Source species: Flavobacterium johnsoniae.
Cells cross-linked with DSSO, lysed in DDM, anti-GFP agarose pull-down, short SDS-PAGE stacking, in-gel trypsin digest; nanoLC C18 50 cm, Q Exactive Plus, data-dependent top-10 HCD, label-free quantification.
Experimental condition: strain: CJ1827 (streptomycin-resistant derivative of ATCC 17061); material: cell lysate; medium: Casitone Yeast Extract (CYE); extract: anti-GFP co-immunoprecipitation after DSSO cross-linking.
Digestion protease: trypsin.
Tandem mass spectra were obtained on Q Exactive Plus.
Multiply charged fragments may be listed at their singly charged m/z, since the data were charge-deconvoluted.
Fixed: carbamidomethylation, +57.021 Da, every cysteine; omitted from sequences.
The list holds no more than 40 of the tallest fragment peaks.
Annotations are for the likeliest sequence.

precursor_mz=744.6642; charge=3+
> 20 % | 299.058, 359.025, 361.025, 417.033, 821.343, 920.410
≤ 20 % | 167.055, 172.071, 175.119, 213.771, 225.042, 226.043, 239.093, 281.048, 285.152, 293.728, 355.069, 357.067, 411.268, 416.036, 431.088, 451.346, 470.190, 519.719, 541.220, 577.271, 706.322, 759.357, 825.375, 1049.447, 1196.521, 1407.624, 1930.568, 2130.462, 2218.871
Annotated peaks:
mz,ion
175.12,y1
577.27,y4
706.32,y5
821.34,y6
920.41,y7
1049.45,y8
1196.52,y9
1407.62,y11
172.07,b2
285.15,b3
825.38,b8
Hits:
1) GNIAM[+15.9949]NHAPNFEVDEECIR | almost certain
Formula: C92H142N28O33S2
Calculated mass: 2230.9736 Da
Share of listed intensity explained: 33%
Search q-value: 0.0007